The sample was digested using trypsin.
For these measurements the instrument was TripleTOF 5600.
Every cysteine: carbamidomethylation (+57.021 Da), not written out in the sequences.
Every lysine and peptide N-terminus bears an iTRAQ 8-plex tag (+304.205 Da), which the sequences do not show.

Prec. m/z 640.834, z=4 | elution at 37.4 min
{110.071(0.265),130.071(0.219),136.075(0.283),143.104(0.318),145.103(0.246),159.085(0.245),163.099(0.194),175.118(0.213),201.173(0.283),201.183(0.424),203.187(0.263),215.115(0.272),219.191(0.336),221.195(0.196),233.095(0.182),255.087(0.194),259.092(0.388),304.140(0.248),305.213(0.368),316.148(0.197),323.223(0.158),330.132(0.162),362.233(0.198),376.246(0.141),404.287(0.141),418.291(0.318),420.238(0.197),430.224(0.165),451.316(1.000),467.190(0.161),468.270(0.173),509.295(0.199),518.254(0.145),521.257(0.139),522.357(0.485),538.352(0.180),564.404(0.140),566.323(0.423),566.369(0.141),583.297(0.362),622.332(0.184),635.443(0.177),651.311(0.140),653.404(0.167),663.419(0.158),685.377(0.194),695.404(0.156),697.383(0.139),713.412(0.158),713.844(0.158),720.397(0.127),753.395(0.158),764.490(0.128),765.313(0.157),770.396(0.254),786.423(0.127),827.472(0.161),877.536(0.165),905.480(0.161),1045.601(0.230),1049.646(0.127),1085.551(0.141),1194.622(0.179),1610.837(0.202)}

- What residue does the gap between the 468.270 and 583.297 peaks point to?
  That is a gap of 115.027, so it matches aspartate (D) (residue mass 115.027).

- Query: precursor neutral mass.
  Result 2559.307 Da; calc: (m/z − 1.00728) × 4.

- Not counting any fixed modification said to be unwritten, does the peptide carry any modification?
  Nope.

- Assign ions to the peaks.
  y1 +K (451.316); y2 +A (522.357); y16^3 (622.332); b1 +Y (468.270); b2 +D (583.297); b4 +IG (753.395); b8 (1085.551); b11^2 +HFG (713.844); b12^2 +I (770.396); b13 +A (1610.837); imm. H (110.071); imm. Y (136.075); whole tag (305.213)

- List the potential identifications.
  YDIGAGFGHFGIAVDDVAK - confident

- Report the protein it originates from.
  lactoylglutathione lyase (Ahy_A03g014445, A0A445DY22), residues 169 to 187.